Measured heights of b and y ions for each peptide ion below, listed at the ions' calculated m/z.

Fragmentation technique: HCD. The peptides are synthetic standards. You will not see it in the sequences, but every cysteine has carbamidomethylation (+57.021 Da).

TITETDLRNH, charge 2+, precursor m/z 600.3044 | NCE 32
mz=156.077 i=180 id=y1
mz=215.139 i=350 id=b2
mz=270.120 i=40 id=y2
mz=316.187 i=40 id=b3
mz=378.193 i=60 id=y6++
mz=426.221 i=50 id=y3
mz=442.715 i=30 id=y7++
mz=493.239 i=320 id=y8++
mz=539.305 i=360 id=y4
mz=654.332 i=120 id=y5
mz=755.379 i=390 id=y6
mz=884.422 i=260 id=y7
mz=985.470 i=1000 id=y8
mz=1044.532 i=70 id=b9

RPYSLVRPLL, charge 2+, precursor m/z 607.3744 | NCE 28
mz=132.102 i=57 id=y1
mz=254.161 i=38 id=b2
mz=342.239 i=321 id=y3
mz=436.759 i=924 id=b7++
mz=485.285 i=57 id=b8++
mz=529.324 i=94 id=y9++
mz=541.827 i=340 id=b9++
mz=597.408 i=57 id=y5
mz=617.341 i=113 id=b5
mz=710.492 i=57 id=y6
mz=716.409 i=170 id=b6
mz=797.524 i=113 id=y7
mz=872.510 i=76 id=b7
mz=960.588 i=94 id=y8
mz=1057.641 i=1000 id=y9

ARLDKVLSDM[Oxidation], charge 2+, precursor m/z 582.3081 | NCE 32
mz=166.053 i=1000 id=y1
mz=228.146 i=83 id=b2
mz=281.080 i=639 id=y2
mz=342.214 i=83 id=b6++
mz=368.112 i=472 id=y3
mz=398.756 i=194 id=b7++
mz=442.272 i=111 id=b8++
mz=456.257 i=472 id=b4
mz=481.196 i=222 id=y4
mz=499.785 i=889 id=b9++
mz=580.265 i=56 id=y5
mz=584.352 i=500 id=b5
mz=683.420 i=694 id=b6
mz=708.360 i=56 id=y6
mz=796.504 i=944 id=b7
mz=883.536 i=250 id=b8
mz=936.471 i=56 id=y8
mz=998.563 i=444 id=b9

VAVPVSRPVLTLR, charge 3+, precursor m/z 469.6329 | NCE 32
mz=171.113 i=210 id=b2
mz=175.119 i=50 id=y1
mz=270.181 i=20 id=b3
mz=471.298 i=70 id=y8++
mz=520.832 i=100 id=y9++
mz=560.348 i=30 id=b11++
mz=569.359 i=1000 id=y10++
mz=618.893 i=140 id=y11++
mz=654.411 i=120 id=y12++
mz=698.456 i=30 id=y6

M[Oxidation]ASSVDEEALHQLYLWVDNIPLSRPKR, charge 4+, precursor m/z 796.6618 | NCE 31
mz=175.119 i=298 id=y1
mz=215.138 i=18 id=y5+++
mz=219.080 i=1000 id=b2
mz=306.112 i=193 id=b3
mz=393.144 i=18 id=b4
mz=400.267 i=35 id=y3
mz=427.272 i=70 id=y7++
mz=540.835 i=351 id=y9++
mz=598.349 i=158 id=y10++
mz=647.883 i=211 id=y11++
mz=657.785 i=18 id=b12++
mz=712.401 i=193 id=y17+++
mz=740.923 i=333 id=y12++
mz=750.095 i=70 id=y18+++
mz=773.774 i=35 id=y19+++
mz=816.789 i=88 id=y20+++
mz=853.537 i=70 id=y7
mz=859.803 i=175 id=y21+++
mz=878.996 i=386 id=y14++
mz=898.145 i=544 id=y22+++
mz=931.168 i=193 id=y23+++
mz=935.539 i=386 id=y15++
mz=960.179 i=474 id=y24+++
mz=989.189 i=631 id=y25+++
mz=999.568 i=351 id=y16++
mz=1012.868 i=123 id=y26+++
mz=1068.097 i=421 id=y17++
mz=1124.639 i=158 id=y18++
mz=1160.158 i=140 id=y19++
mz=1224.679 i=35 id=y20++
mz=1346.714 i=88 id=y22++

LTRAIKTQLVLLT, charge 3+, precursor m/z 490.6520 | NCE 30
mz=120.066 i=1000 id=y1
mz=215.139 i=230 id=b2
mz=233.150 i=140 id=y2
mz=371.240 i=50 id=b3
mz=392.756 i=30 id=b7++
mz=442.277 i=80 id=b4
mz=456.785 i=70 id=b8++
mz=513.327 i=380 id=b9++
mz=555.361 i=510 id=b5
mz=562.861 i=390 id=b10++
mz=619.403 i=450 id=b11++
mz=675.945 i=50 id=b12++
mz=683.456 i=270 id=b6
mz=784.504 i=20 id=b7
mz=912.562 i=60 id=b8
mz=1025.647 i=80 id=b9
mz=1124.715 i=30 id=b10

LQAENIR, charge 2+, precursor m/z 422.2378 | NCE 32
mz=175.119 i=110 id=y1
mz=242.150 i=130 id=b2
mz=288.203 i=40 id=y2
mz=402.246 i=120 id=y3
mz=531.289 i=120 id=y4
mz=602.326 i=1000 id=y5
mz=730.384 i=210 id=y6

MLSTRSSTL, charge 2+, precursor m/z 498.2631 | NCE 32
mz=132.102 i=40 id=y1
mz=233.150 i=30 id=y2
mz=245.132 i=80 id=b2
mz=563.315 i=20 id=y5
mz=589.313 i=10 id=b5
mz=664.362 i=80 id=y6
mz=751.394 i=1000 id=y7
mz=763.377 i=30 id=b7
mz=864.479 i=280 id=y8

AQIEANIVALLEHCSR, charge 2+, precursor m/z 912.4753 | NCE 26
mz=175.119 i=50 id=y1
mz=200.103 i=640 id=b2
mz=262.151 i=50 id=y2
mz=313.187 i=220 id=b3
mz=422.182 i=140 id=y3
mz=442.230 i=170 id=b4
mz=513.267 i=170 id=b5
mz=559.241 i=330 id=y4
mz=627.310 i=220 id=b6
mz=688.283 i=330 id=y5
mz=691.864 i=110 id=y12++
mz=740.394 i=400 id=b7
mz=756.385 i=180 id=y13++
mz=801.367 i=430 id=y6
mz=812.927 i=290 id=y14++
mz=839.462 i=140 id=b8
mz=876.957 i=40 id=y15++
mz=910.499 i=150 id=b9
mz=914.451 i=370 id=y7
mz=985.488 i=810 id=y8
mz=1023.583 i=60 id=b10
mz=1084.557 i=1000 id=y9
mz=1197.641 i=250 id=y10
mz=1311.684 i=280 id=y11
mz=1382.721 i=180 id=y12
mz=1511.763 i=140 id=y13
mz=1624.848 i=50 id=y14

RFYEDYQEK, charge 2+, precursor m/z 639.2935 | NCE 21
mz=147.113 i=190 id=y1
mz=276.155 i=150 id=y2
mz=404.214 i=20 id=y3
mz=501.719 i=30 id=b7++
mz=566.241 i=30 id=b8++
mz=567.277 i=870 id=y4
mz=596.283 i=110 id=b4
mz=682.304 i=150 id=y5
mz=711.310 i=1000 id=b5
mz=874.373 i=110 id=b6
mz=1002.432 i=260 id=b7
mz=1121.479 i=30 id=y8
mz=1131.474 i=320 id=b8

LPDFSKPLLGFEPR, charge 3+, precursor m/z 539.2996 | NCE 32
mz=175.119 i=90 id=y1
mz=211.144 i=190 id=b2
mz=272.172 i=700 id=y2
mz=393.213 i=150 id=b7++
mz=401.214 i=90 id=y3
mz=449.755 i=80 id=b8++
mz=464.766 i=100 id=y8++
mz=548.283 i=120 id=y4
mz=572.330 i=70 id=y10++
mz=605.304 i=860 id=y5
mz=645.864 i=210 id=y11++
mz=688.366 i=80 id=b6
mz=703.377 i=400 id=y12++
mz=718.388 i=470 id=y6
mz=751.904 i=290 id=y13++
mz=785.419 i=80 id=b7
mz=831.472 i=90 id=y7
mz=928.525 i=1000 id=y8

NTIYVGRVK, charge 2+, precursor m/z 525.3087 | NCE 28
mz=147.113 i=30 id=y1
mz=216.098 i=380 id=b2
mz=246.181 i=10 id=y2
mz=329.182 i=180 id=b3
mz=361.221 i=40 id=y6++
mz=402.282 i=10 id=y3
mz=417.763 i=170 id=y7++
mz=459.304 i=250 id=y4
mz=468.287 i=90 id=y8++
mz=492.245 i=50 id=b4
mz=558.372 i=330 id=y5
mz=721.436 i=1000 id=y6
mz=804.436 i=10 id=b7
mz=834.520 i=360 id=y7
mz=903.505 i=20 id=b8